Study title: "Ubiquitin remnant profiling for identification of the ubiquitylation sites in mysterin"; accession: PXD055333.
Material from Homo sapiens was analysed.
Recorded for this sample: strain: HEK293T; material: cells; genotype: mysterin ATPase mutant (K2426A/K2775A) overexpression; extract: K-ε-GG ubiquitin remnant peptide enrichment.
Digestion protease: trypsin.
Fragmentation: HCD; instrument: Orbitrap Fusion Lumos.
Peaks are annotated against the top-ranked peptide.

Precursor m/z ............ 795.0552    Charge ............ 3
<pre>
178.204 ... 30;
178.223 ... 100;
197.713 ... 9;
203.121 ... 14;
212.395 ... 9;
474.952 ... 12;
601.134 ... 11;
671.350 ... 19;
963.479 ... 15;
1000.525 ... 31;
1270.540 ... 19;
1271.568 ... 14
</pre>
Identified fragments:
* 671.350 = y5
* 1000.525 = y7
* 963.479 = y15++
* 1270.540 = b11
* 203.121 = a2
Assignment: MVQVHELSC(cam)EGISK(gg)SYVFR - 60% or another sequence or form - 40%
Observed mass: 2382.144 Da